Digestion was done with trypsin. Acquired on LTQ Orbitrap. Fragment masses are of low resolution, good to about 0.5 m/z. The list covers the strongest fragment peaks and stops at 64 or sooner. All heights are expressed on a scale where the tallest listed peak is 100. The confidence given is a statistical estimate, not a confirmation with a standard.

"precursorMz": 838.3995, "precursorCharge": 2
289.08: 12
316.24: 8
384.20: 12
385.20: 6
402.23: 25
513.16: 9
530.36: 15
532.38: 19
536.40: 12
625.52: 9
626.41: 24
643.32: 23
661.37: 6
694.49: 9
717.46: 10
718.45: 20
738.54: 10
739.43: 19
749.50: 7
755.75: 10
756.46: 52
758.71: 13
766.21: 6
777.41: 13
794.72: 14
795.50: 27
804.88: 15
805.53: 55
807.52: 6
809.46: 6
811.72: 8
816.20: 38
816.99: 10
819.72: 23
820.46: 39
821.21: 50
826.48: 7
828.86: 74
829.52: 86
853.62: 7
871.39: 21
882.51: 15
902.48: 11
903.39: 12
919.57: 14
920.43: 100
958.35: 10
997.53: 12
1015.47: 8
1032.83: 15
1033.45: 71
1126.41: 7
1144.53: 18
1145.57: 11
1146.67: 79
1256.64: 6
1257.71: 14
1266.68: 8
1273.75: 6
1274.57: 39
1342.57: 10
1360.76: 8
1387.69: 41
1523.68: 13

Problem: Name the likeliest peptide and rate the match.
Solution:
1. C(+57.02)QLQLLDSGESEYK(+6.02) (99%)

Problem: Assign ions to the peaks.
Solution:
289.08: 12 b2
316.24: 8 y2
384.20: 12 b3-H2O
385.20: 6 ?
402.23: 25 b3
513.16: 9 b4-NH3
530.36: 15 b4
532.38: 19 y4
536.40: 12 ?
625.52: 9 b5-H2O
626.41: 24 b5-NH3
643.32: 23 b5
661.37: 6 y5
694.49: 9 y12^2
717.46: 10 ?
718.45: 20 y6
738.54: 10 b6-H2O
739.43: 19 b6-NH3
749.50: 7 y13-H2O^2
755.75: 10 ?
756.46: 52 b6
758.71: 13 y13^2
766.21: 6 ?
777.41: 13 ?
794.72: 14 ?
795.50: 27 ?
804.88: 15 ?
805.53: 55 y7
807.52: 6 ?
809.46: 6 ?
811.72: 8 ?
816.20: 38 ?
816.99: 10 ?
819.72: 23 ?
820.46: 39 ?
821.21: 50 ?
826.48: 7 ?
828.86: 74 ?
829.52: 86 prec-H2O^2
853.62: 7 b7-H2O
871.39: 21 b7
882.51: 15 ?
902.48: 11 y8-H2O
903.39: 12 y8-NH3
919.57: 14 ?
920.43: 100 y8
958.35: 10 b8
997.53: 12 b9-H2O
1015.47: 8 b9
1032.83: 15 ?
1033.45: 71 y9
1126.41: 7 b10-H2O
1144.53: 18 b10
1145.57: 11 b10 isotope
1146.67: 79 y10
1256.64: 6 y11-H2O
1257.71: 14 y11-NH3
1266.68: 8 ?
1273.75: 6 ?
1274.57: 39 y11
1342.57: 10 b12-H2O
1360.76: 8 b12
1387.69: 41 y12
1523.68: 13 b13